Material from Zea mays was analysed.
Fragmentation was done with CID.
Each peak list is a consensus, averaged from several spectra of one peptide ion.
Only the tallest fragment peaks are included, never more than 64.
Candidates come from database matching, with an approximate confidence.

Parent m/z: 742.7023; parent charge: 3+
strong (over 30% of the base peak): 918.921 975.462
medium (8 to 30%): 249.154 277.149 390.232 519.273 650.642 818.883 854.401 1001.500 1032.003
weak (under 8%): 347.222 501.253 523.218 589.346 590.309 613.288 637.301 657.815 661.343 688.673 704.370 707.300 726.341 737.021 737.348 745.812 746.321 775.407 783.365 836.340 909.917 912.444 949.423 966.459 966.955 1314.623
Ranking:
  YIIEAANHPTDPEADEILSK	99%
Elemental formula: C98H152N24O35 | Calculated mass: 2225.0852 Da | Matched intensity: 90% | Protein match: Glutamate dehydrogenase (GDH1, Q43260) | Species: Zea mays | Residues the ladder does not order: N7-H8, P9-D11, P12-A14, E16-I17, L18-K20
Marked peaks: a2 at 249.154; b2 at 277.149; y3 at 347.222; b3 at 390.232; y9++ at 501.253; b4 at 519.273; y5 at 589.346; b5 at 590.309; b11++ at 613.288; y18+++ at 650.642; y12++ at 657.815; b6 at 661.343; y6 at 704.370; p-NH3+++ at 737.021; p-NH3+++ 13C at 737.348; y14++ at 783.365; y15++ at 818.883; y16++ at 854.401; y17-H2O++ at 909.917; b8 at 912.444; y17++ at 918.921; y18-H2O++ at 966.459; y18-NH3++ at 966.955; y18++ at 975.462; y9 at 1001.500; y19++ at 1032.003; y12 at 1314.623